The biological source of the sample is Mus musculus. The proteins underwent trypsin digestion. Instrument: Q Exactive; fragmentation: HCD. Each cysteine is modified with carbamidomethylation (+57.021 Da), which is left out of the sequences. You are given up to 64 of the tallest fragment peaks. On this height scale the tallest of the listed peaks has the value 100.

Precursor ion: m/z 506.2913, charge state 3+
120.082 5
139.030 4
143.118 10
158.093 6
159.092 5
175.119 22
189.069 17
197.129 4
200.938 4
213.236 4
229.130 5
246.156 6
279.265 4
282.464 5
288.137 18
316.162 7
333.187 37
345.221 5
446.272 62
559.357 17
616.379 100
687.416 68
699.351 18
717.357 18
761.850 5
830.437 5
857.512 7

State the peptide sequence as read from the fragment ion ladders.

The neutral mass calculated from the precursor m/z 506.2913 and charge 3+ is 1515.852 Da.

We read the y series from the C-terminus, starting from water plus a proton (19.018):
y1 175.119: +156.101 = R
y2 246.156: +71.037 = A
y3 333.187: +87.031 = S
y4 446.272: +113.085 = L/I
y5 559.357: +113.085 = L/I
y6 616.379: +57.022 = G
y7 687.416: +71.037 = A
y9 857.512: +170.096 = a gap that fits A + V, or G + L/I (order open)
How far from the last y ion to MH+? 659.35 = an unread stretch

b series, N-terminal residue first, counted from a proton (1.007):
b2 189.069: +188.062 = a gap that fits G + M, or S + T (order open)
b3 288.137: +99.068 = V
b? 717.357: +429.220 = an unread stretch
b? 830.437: +113.080 = L/I

From b 288.137, y 857.512 and the neutral mass: 372.22 = an unread stretch
From b 717.357, y 857.512 and the neutral mass: 57.00 = G

From these steps alone: {188.062}V{372.22}GLAGLLSAR. L = Leu or Ile.

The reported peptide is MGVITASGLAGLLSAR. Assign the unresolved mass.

The gap of 188.062 is MG, calculated 188.062.
The gap of 372.22 is ITAS, calculated 372.201.
Peptide mass: 1515.844 Da (calculated).

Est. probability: 0.99
Marked peaks:
y1-NH3 158.09
y1 175.12
b2 189.07
y2-NH3 229.13
y2 246.16
b3 288.14
y3-NH3 316.16
y3 333.19
y4 446.27
y5 559.36
y6 616.38
y7 687.42
b8-H2O 699.35
b8 717.36
b9 830.44
y9 857.51